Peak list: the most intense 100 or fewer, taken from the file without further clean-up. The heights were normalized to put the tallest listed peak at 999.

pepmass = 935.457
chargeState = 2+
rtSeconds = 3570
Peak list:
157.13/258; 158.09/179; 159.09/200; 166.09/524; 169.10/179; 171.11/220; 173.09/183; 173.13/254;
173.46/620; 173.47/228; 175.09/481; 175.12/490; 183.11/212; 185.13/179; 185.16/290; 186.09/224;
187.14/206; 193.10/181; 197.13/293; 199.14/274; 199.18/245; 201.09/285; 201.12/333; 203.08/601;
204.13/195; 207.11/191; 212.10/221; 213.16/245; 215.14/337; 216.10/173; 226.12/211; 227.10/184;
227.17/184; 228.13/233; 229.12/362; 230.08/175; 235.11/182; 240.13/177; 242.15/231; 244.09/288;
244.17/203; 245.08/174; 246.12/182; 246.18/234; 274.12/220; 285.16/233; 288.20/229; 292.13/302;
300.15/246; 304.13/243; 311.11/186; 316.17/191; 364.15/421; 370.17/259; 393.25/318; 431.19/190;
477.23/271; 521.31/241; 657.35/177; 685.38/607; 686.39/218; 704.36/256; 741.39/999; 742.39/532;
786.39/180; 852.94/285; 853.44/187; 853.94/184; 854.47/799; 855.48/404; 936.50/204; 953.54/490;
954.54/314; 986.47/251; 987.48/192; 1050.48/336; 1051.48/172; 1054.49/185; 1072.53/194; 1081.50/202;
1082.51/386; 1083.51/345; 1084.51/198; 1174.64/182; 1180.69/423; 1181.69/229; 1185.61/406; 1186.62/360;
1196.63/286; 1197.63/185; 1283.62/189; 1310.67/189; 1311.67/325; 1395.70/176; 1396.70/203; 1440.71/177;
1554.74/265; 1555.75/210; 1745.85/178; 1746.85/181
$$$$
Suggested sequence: MALDENNEVIGYQFVK [0.99]
Elemental formula: C83H128N20O27S | Monoisotopic mass: 1868.8978 Da | Matched intensity: 26% | Cleavages seen: 11 of 15 | Observed mass: 1868.899 Da
Explained peaks:
mz,ion
175.09,a2
203.08,b2
246.18,y2
300.15,internal ALD
316.17,b3
393.25,y3
431.19,b4
521.31,y4
741.39,y6
742.39,y6 iso1
854.47,y7
855.48,y7 iso1
953.54,y8
954.54,y8 iso1
1196.63,y10
1197.63,y10 iso1
1310.67,y11
1554.74,y13
1555.75,y13 iso1

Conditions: For digestion, trypsin was used. MS instrument: Orbitrap Fusion | fragmentation: HCD.